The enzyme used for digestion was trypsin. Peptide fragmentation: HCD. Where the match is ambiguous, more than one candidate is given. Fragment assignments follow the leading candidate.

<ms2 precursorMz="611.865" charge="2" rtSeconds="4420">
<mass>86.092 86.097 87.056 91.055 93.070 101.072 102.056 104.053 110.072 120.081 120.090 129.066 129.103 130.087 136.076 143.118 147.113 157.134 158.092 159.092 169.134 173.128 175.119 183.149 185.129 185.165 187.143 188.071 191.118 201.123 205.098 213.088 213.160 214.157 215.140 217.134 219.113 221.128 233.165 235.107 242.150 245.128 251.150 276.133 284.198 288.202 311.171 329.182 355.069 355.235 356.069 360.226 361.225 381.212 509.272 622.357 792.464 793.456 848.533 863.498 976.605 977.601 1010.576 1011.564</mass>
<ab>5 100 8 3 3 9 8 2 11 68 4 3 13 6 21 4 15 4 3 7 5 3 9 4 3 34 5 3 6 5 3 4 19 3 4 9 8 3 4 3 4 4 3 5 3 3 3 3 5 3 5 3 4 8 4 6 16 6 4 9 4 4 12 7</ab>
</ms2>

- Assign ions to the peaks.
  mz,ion
147.113,y1 +K
381.212,y3 +SF
509.272,y4 +Q
622.357,y5 +L
792.464,y7 +GI
863.498,y8 +A
1010.576,y9 +F
213.160,b2 +VL
360.226,b3 +F
129.103,y1-H2O
130.087,y1-NH3
185.165,a2
129.066,int(AG)
191.118,int(FA-CO)
214.157,int(LQ-CO)
219.113,int(FA)
235.107,int(SF)
242.150,int(LQ)
276.133,int(FAG)
284.198,int(GIL)
311.171,int(LQS-H2O)
329.182,int(LQS)
355.235,int(ILQ)
86.097,imm(L/I)
101.072,imm(Q)
120.081,imm(F)

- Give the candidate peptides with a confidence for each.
  VLFAGILQSFK
ID confidence: very strong

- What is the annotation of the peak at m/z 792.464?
  The signal at m/z 792.464 is annotated y7: the last 7 residues (GILQSFK), charge 1+.

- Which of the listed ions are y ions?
  y1, y3, y4, y5, y7, y8 and y9.

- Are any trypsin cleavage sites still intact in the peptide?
  Missed sites: 0.